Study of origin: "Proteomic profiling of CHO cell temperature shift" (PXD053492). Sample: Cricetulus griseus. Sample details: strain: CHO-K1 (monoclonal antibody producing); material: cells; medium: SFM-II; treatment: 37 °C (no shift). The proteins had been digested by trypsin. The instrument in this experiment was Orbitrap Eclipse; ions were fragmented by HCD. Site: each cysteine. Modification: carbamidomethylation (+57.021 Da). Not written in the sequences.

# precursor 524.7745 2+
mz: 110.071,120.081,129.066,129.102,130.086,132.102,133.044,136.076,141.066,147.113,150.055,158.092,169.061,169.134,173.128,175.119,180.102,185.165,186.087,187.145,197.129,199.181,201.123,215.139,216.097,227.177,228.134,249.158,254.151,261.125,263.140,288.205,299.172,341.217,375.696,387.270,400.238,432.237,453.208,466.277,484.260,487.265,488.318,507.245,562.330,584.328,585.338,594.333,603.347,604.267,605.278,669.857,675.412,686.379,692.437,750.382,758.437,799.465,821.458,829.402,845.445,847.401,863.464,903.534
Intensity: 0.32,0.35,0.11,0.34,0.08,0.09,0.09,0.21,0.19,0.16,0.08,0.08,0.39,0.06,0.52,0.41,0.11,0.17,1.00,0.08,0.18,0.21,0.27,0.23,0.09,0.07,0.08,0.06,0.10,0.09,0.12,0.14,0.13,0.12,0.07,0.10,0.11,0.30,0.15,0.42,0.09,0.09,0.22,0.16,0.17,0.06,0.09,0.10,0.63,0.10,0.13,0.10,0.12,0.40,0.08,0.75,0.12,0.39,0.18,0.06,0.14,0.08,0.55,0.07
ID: GQIM[Oxidation]DTVIR (confidence 99%)
Chemical formula: C43H77N13O15S
Matched intensity: 47%
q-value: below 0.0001
Annotated peaks: {"175.119": "y_1", "288.205": "y_2", "387.270": "y_3", "488.318": "y_4", "603.347": "y_5", "750.382": "y_6", "375.696": "y_6++", "863.464": "y_7", "432.237": "y_7++", "186.087": "b_2", "299.172": "b_3", "585.338": "y_5-H2O", "686.379": "y_6-CH4SO", "799.465": "y_7-CH4SO", "845.445": "y_7-H2O", "400.238": "y_7-CH4SO++", "487.265": "y_8-H2O++", "169.061": "b_2-NH3", "158.092": "a_2"}